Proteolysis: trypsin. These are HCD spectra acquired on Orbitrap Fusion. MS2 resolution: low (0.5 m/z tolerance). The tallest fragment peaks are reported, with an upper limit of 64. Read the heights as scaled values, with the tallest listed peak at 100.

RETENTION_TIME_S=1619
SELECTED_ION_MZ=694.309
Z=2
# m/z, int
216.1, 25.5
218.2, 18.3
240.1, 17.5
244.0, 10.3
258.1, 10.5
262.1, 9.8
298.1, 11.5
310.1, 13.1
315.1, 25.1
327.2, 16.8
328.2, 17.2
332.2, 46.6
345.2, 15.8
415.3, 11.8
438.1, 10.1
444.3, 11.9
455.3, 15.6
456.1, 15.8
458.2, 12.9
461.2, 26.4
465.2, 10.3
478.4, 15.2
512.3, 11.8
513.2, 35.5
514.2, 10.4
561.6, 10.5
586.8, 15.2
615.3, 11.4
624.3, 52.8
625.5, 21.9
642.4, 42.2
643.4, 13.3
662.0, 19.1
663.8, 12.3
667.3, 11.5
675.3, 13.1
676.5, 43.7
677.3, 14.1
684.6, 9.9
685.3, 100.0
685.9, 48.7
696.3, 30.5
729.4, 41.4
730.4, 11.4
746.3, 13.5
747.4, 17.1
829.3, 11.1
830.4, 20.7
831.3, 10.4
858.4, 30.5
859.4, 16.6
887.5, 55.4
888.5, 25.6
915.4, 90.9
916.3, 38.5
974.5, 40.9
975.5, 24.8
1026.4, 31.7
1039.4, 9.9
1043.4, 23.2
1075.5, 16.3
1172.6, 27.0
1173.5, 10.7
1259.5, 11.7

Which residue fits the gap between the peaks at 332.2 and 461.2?
The separation is 129.0, consistent with glutamate (E) at residue mass 129.0.

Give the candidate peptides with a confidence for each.
QSEQGYAYENAK - 99%

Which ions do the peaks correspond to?
685.3: precursor-H2O++; 915.4: y8; 624.3: y5; 332.2: y3; 916.3: y8 isotope; 513.2: b5-NH3; 1026.4: y9-NH3; 858.4: y7; 1172.6: y10; 461.2: y4; 216.1: b2; 315.1: y3-NH3; 1043.4: y9; 218.2: y2; 328.2: b3-NH3; 747.4: b7-NH3; 327.2: b3-H2O; 859.4: y7 isotope; 345.2: b3; 456.1: b4-NH3; 455.3: b4-H2O; 586.8: y10++; 746.3: b7-H2O; 675.3: b6-H2O; 458.2: y8++; 512.3: b5-H2O; 1259.5: y11; 1173.5: y10 isotope; 514.2: b5-NH3 isotope; 1039.4: b9-NH3

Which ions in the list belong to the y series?
y2, y3, y4, y5, y7, y8, y9, y10 and y11.

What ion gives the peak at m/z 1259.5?
What appears at m/z 1259.5 is y11, namely the last 11 residues (SEQGYAYENAK), charge 1+.